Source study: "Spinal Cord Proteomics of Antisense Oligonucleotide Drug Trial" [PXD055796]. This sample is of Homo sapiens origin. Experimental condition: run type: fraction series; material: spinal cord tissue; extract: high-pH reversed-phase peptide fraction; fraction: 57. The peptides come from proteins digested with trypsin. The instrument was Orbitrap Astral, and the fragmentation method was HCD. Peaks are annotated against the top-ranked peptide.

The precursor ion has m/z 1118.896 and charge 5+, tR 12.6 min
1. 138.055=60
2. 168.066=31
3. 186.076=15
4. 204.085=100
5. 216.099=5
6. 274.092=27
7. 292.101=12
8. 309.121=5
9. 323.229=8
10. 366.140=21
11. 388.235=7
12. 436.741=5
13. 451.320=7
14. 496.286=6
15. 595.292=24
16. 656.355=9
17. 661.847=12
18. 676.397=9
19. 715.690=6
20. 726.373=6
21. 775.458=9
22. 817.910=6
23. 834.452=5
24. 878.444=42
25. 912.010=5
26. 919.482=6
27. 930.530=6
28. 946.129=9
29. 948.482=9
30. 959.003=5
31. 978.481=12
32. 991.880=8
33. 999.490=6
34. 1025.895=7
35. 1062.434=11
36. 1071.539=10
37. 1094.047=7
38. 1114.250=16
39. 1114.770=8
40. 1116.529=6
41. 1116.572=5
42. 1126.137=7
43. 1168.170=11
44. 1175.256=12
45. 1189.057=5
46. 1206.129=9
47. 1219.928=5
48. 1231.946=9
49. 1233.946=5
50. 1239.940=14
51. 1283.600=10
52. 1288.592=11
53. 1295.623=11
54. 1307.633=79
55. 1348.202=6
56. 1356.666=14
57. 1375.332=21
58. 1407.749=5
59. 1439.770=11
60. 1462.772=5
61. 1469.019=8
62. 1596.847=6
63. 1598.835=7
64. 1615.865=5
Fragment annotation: nothing assigned
Interpretation: not identified